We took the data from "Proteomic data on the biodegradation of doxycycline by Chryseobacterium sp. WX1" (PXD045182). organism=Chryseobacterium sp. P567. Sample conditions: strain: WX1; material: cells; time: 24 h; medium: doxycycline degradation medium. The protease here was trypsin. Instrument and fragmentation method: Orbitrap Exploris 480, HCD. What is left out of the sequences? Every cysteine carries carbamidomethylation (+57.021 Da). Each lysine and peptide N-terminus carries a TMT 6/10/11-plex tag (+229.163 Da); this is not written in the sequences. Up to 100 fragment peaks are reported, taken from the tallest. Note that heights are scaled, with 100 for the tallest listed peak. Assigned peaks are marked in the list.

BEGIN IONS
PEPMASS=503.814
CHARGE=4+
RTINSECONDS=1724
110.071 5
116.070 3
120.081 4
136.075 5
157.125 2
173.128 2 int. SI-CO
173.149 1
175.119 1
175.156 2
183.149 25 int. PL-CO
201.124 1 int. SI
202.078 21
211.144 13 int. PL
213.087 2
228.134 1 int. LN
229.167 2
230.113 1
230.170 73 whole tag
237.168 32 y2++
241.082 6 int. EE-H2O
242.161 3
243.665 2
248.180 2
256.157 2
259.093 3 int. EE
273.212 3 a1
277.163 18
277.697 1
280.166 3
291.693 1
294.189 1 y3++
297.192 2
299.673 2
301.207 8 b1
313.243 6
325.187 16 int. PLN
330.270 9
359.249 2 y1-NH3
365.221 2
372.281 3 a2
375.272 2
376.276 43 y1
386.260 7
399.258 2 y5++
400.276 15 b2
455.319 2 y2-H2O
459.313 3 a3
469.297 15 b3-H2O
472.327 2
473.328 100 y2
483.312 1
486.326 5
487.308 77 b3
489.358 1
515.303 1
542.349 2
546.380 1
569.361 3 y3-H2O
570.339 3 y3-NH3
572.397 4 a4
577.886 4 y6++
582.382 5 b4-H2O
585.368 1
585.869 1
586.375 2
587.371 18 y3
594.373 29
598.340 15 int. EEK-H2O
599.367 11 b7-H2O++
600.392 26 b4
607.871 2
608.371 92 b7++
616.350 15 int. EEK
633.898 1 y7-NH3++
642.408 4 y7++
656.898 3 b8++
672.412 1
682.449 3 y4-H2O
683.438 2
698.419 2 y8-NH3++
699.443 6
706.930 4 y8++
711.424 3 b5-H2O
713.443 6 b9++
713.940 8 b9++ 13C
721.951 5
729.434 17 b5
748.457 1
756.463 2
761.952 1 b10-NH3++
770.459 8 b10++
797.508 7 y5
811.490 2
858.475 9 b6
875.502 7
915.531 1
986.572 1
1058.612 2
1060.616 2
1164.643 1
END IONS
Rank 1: AVSIEEKPLNPK (prob. 99%)
Molecular formula: C83[13C]12H161N18[15N]3O25; Backbone bonds with an ion: 11 of 11; Source protein: Glucose-1-phosphate thymidylyltransferase (rfbA, A0A411DR41); Neutral mass: 2011.227 Da